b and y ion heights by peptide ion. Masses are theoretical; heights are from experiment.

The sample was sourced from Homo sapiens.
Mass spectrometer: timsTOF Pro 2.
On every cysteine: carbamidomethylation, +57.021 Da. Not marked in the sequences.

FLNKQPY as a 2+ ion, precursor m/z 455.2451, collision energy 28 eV
261.160 = 1.000 [b2]
535.287 = 0.941 [y4]
631.356 = 0.897 [b5]
279.134 = 0.662 [y2]
649.330 = 0.382 [y5]
728.409 = 0.338 [b6]
762.414 = 0.338 [y6]
407.193 = 0.309 [y3]
503.298 = 0.177 [b4]

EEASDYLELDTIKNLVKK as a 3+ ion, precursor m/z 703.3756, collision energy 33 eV
586.374 = 1.000 [y10^2]
925.517 = 0.868 [y16^2]
707.437 = 0.858 [y12^2]
846.483 = 0.812 [y14^2]
330.130 = 0.708 [b3]
788.969 = 0.698 [y13^2]
1171.741 = 0.698 [y10]
811.383 = 0.566 [b14^2]
695.252 = 0.500 [b6]
889.999 = 0.500 [y15^2]
842.582 = 0.472 [y7]
259.092 = 0.462 [b2]
529.832 = 0.462 [y9^2]
1300.783 = 0.425 [y11]
275.208 = 0.387 [y2]
650.895 = 0.330 [y11^2]
601.403 = 0.292 [y5]
472.319 = 0.245 [y8^2]
1058.657 = 0.226 [y9]
943.630 = 0.198 [y8]
990.038 = 0.113 [y17^2]
374.276 = 0.104 [y3]
1413.868 = 0.104 [y12]
729.498 = 0.094 [y6]

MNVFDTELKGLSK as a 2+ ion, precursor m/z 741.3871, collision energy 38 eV
246.091 = 1.000 [b2]
345.159 = 0.892 [b3]
645.429 = 0.811 [y6]
1236.683 = 0.811 [y11]
404.250 = 0.716 [y4]
1137.615 = 0.689 [y10]
492.228 = 0.648 [b4]
532.345 = 0.567 [y5]
708.302 = 0.554 [b6]
875.520 = 0.554 [y8]
1135.545 = 0.554 [b10]
607.254 = 0.487 [b5]
990.547 = 0.487 [y9]
774.472 = 0.473 [y7]
1350.726 = 0.284 [y12]
1248.629 = 0.203 [b11]

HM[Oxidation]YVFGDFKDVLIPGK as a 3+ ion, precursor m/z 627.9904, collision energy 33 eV
626.424 = 1.000 [y6]
628.774 = 1.000 [b10^2]
866.350 = 0.729 [b7]
301.187 = 0.714 [y3]
741.451 = 0.500 [y7]
508.811 = 0.400 [y9^2]
414.271 = 0.343 [y4]
1013.419 = 0.329 [b8]
527.355 = 0.314 [y5]
678.308 = 0.171 [b11^2]
547.233 = 0.157 [b4]

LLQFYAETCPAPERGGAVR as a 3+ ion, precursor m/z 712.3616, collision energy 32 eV
585.296 = 1.000 [y11^2]
505.281 = 0.688 [y10^2]
890.925 = 0.656 [y16^2]
700.341 = 0.500 [y13^2]
735.860 = 0.475 [y14^2]
421.236 = 0.467 [y8^2]
635.820 = 0.467 [y12^2]
1011.497 = 0.443 [y18^2]
227.175 = 0.394 [b2]
817.391 = 0.377 [y15^2]
502.302 = 0.361 [b4]
954.955 = 0.353 [y17^2]
355.234 = 0.328 [b3]
1169.584 = 0.303 [y11]
615.369 = 0.271 [y6]
736.403 = 0.262 [b6]
665.366 = 0.205 [b5]

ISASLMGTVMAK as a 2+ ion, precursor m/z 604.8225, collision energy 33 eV
1008.522 = 1.000 [y10]
448.259 = 0.881 [y4]
1095.554 = 0.737 [y11]
606.328 = 0.605 [y6]
937.485 = 0.553 [y9]
359.193 = 0.395 [b4]
472.277 = 0.329 [b5]
349.190 = 0.290 [y3]
549.307 = 0.290 [y5]
737.368 = 0.145 [y7]
850.453 = 0.132 [y8]

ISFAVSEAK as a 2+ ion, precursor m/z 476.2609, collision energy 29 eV
751.398 = 1.000 [y7]
604.330 = 0.861 [y6]
533.293 = 0.656 [y5]
201.123 = 0.339 [b2]
348.192 = 0.217 [b3]
605.329 = 0.200 [b6]
419.229 = 0.122 [b4]
734.372 = 0.067 [b7]

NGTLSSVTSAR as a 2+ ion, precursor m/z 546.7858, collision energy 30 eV
707.368 = 1.000 [y7]
620.336 = 0.562 [y6]
820.452 = 0.557 [y8]
386.203 = 0.389 [b4]
273.119 = 0.384 [b3]
921.500 = 0.313 [y9]
434.236 = 0.286 [y4]
533.304 = 0.260 [y5]
560.267 = 0.232 [b6]
333.188 = 0.189 [y3]
473.235 = 0.059 [b5]

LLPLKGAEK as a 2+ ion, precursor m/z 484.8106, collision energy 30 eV
742.446 = 1.000 [y7]
645.393 = 0.882 [y6]
404.214 = 0.548 [y4]
532.309 = 0.452 [y5]
347.193 = 0.323 [y3]

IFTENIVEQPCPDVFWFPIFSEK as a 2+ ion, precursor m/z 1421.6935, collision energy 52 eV
720.393 = 1.000 [y6]
276.155 = 0.542 [y2]
510.256 = 0.458 [y4]
623.340 = 0.433 [y5]
1074.547 = 0.433 [b9]
946.488 = 0.425 [b8]
605.293 = 0.417 [b5]
363.187 = 0.408 [y3]
1171.599 = 0.333 [b10]
817.445 = 0.325 [b7]
1511.757 = 0.308 [y12]
1642.778 = 0.283 [b14]
1053.540 = 0.192 [y8]
867.461 = 0.100 [y7]
1331.630 = 0.100 [b11]
1414.704 = 0.100 [y11]
718.377 = 0.092 [b6]
1200.609 = 0.083 [y9]
1299.677 = 0.083 [y10]
1543.710 = 0.083 [b13]

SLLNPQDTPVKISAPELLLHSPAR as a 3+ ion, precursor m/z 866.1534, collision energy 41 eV
1085.105 = 1.000 [y20^2]
972.549 = 0.646 [y18^2]
428.250 = 0.527 [b4]
525.303 = 0.504 [b5]
340.696 = 0.480 [y6^2]
702.404 = 0.449 [y13^2]
1198.668 = 0.449 [y22^2]
1142.126 = 0.441 [y21^2]
567.300 = 0.433 [y5]
1035.595 = 0.402 [y9]
653.362 = 0.378 [b6]
566.827 = 0.346 [y10^2]
793.468 = 0.346 [y7]
1211.671 = 0.339 [b23^2]
869.436 = 0.299 [b8]
906.552 = 0.291 [y8]
1132.647 = 0.268 [y10]
680.384 = 0.228 [y6]
602.346 = 0.213 [y11^2]
453.780 = 0.205 [y8^2]
915.036 = 0.197 [y17^2]
1630.964 = 0.181 [y15]
645.862 = 0.173 [y12^2]
766.451 = 0.165 [y14^2]
1036.579 = 0.165 [y19^2]
864.512 = 0.102 [y16^2]
1193.652 = 0.102 [b11]
1531.896 = 0.102 [y14]
314.207 = 0.094 [b3]
1203.684 = 0.094 [y11]
1403.801 = 0.094 [y13]
430.241 = 0.079 [y4]